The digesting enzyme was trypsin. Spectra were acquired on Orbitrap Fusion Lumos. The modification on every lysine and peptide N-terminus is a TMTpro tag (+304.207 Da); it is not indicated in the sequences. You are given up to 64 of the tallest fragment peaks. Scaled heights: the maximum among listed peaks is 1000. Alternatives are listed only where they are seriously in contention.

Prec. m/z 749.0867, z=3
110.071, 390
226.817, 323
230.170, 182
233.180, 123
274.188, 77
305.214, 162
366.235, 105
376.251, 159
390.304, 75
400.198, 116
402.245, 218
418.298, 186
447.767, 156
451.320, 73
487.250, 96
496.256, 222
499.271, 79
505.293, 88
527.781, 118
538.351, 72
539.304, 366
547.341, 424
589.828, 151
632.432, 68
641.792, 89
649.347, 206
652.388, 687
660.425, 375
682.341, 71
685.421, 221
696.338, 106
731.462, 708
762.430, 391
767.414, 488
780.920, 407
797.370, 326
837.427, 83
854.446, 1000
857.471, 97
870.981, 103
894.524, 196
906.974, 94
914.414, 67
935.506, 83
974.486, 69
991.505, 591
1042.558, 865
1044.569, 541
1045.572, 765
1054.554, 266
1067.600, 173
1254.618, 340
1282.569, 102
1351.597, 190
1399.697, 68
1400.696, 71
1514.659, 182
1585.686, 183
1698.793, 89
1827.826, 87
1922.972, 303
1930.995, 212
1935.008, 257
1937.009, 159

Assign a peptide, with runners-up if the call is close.
  AESGIPYRPIGDFSK: 99%

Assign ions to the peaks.
- 305.21: intact tag
- 376.25: b1
- 451.32: y1
- 505.29: b2
- 538.35: y2
- 589.83: b8^2+
- 649.35: b4
- 685.42: y3
- 762.43: b5
- 780.92: b12^2+
- 854.45: b13^2+
- 857.47: y5
- 870.98: y13^2+
- 935.51: y14^2+
- 1067.60: y7

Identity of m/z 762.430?
For m/z 762.430, the assignment is b5: the first 5 residues (AESGI), charge 1+.

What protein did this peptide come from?
Rhs family protein (rhs, Q6MQX4), residues 340 to 354.

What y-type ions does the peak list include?
y1, y2, y3, y5, y7, y13 and y14.

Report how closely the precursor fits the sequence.
The calculated value is m/z 749.0873, and the resulting error is -0.8 ppm.